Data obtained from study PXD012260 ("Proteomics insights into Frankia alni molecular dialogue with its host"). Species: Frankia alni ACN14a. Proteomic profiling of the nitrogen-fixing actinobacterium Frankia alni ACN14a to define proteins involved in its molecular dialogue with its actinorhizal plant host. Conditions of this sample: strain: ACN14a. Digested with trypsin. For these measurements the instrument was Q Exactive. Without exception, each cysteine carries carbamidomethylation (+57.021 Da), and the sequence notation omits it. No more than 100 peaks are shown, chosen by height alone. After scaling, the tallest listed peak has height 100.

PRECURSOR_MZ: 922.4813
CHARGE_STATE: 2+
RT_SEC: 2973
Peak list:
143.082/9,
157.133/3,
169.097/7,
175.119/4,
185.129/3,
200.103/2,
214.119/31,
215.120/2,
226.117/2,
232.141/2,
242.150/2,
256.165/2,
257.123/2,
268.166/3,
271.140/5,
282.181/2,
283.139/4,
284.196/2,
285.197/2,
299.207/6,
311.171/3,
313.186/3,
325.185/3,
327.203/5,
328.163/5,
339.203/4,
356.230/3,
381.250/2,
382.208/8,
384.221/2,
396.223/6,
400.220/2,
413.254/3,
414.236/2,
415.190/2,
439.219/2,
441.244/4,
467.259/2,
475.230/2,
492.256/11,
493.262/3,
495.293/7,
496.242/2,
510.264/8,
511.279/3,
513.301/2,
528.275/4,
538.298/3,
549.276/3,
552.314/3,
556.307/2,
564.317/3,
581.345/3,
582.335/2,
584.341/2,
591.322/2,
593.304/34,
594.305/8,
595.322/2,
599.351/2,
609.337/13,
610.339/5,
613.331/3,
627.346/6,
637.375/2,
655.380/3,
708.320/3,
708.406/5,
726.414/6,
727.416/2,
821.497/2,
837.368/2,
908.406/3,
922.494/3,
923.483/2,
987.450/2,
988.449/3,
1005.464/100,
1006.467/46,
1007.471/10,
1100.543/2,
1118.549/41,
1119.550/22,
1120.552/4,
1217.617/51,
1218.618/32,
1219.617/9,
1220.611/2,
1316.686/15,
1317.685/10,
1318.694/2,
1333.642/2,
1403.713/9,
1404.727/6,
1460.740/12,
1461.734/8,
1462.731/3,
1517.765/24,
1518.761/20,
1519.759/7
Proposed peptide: AAALGGSVVLPAEDTPYGR (very strong)
Mods: none
Chemical formula: C81H130N22O27
Calculated monoisotopic mass: 1842.9476 Da
Mass error: +0.3 ppm
Explained intensity: 84%
Stretches of unproven order: E13-D14, P16-Y17
Assignments:
1005.46 y9+
1217.62 y11+
1006.47 y9+ isotope
1118.55 y10+
593.30 y5+
1218.62 y11+ isotope
214.12 b3+
1517.77 y15+
1119.55 y10+ isotope
1518.76 y15+ isotope
1316.69 y12+
609.34 b8-H2O+
1460.74 y14+
492.26 y4+
1317.69 y12+ isotope
1007.47 y9+ 2nd isotope
1219.62 y11+ 2nd isotope
143.08 b2+
1403.71 y13+
1461.73 y14+ isotope
510.26 b7-H2O+
594.31 y5+ isotope
1519.76 y15+ 2nd isotope
169.10 internal-PA
726.41 b9+
627.35 b8+
299.21 a4+
1404.73 y13+ isotope
327.20 b4+
610.34 b8-H2O+ isotope
708.41 b9-H2O+
528.28 b7+
1120.55 y10+ 2nd isotope
175.12 y1+
441.24 b6+
313.19 internal-AALG
493.26 y4+ isotope
908.41 y8+
185.13 internal-AL
356.23 a5+
1462.73 y14+ 2nd isotope
413.25 a6+
157.13 internal-AL-CO
384.22 b5+
1318.69 y12+ 2nd isotope
727.42 b9+ isotope
1220.61 y11+ 3rd isotope
242.15 internal-ALG
837.37 y7+
381.25 internal-VLPA
282.18 internal-LPA
232.14 y2+
475.23 y4-NH3+
987.45 y9-H2O+
1100.54 y10-H2O+
599.35 a8+
215.12 b3+ isotope
256.17 internal-AAL